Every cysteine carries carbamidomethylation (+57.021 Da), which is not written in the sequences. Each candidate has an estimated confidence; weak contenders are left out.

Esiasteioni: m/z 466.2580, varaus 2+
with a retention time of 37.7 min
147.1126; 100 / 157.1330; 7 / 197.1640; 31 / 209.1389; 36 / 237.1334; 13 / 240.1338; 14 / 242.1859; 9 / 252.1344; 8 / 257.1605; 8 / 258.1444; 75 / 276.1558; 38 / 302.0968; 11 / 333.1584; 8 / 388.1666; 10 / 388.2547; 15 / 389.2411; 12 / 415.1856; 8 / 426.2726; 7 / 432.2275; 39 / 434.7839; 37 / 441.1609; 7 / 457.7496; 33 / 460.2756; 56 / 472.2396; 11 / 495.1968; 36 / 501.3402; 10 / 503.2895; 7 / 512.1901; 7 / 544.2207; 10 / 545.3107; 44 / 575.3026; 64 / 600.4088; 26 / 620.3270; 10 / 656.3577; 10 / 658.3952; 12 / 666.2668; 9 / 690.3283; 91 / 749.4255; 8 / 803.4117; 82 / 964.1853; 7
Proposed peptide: KVEDAELK
Confidence in the match: moderate, 70%
Alternatives: KVEDALEK [very weak, 20%]; KEVDAELK [very weak, 5%]
Explained peaks for the leading candidate: 147.11 [y1], 242.19 [y2-H2O], 389.24 [y3], 460.28 [y4], 472.24 [b4], 575.30 [y5], 803.41 [y7]

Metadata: The sample: organism: Bdellovibrio bacteriovorus; material: cells; extract: whole cell extract; method: Q Exactive, HCD, 120 min gradient. Digestion was done with trypsin. MS/MS fragmentation: HCD.